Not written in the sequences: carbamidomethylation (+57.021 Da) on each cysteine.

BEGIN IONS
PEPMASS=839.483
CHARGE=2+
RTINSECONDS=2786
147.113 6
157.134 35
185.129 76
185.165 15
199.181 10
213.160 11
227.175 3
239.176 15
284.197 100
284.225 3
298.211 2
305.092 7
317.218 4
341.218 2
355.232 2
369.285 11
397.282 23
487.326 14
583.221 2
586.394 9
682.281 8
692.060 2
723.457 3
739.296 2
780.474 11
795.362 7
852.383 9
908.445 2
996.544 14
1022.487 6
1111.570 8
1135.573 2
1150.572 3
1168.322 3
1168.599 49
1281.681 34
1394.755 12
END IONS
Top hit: AIVIIGDSEGHVGLGIK (very high)
Modified residues: none; Elemental formula: C75H128N20O23; Calculated monoisotopic mass: 1676.9461 Da; Matched intensity: 85%; Backbone bonds with an ion: 12 of 16; Protein match: Small ribosomal subunit protein uS5 (SMACR_07419, A0A8S8ZMB3); Protein's organism: Sordaria macrospora; Precursor neutral mass: 1676.951 Da; Order not fixed by the main ion series: A1-I2, S8-E9, G13-L14, G15-I16
Marked peaks:
  147.113 y1
  157.134 a2
  185.129 b2
  185.165 internal IV-CO
  199.181 internal II-CO
  213.160 internal IV
  227.175 internal II
  284.197 b3
  317.218 y3
  341.218 internal GLGI
  369.285 a4
  397.282 b4
  487.326 y5
  586.394 y6
  723.457 y7
  780.474 y8
  996.544 y10
  1111.570 y11
  1168.599 y12
  1281.681 y13
  1394.755 y14

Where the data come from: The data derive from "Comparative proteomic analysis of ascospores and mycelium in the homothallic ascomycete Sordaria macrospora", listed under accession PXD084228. Source organism: Sordaria macrospora. Sample details: genotype: wild type; medium: SWG medium. Digestion enzyme: trypsin. Spectra were acquired by HCD fragmentation; the instrument was Q Exactive HF.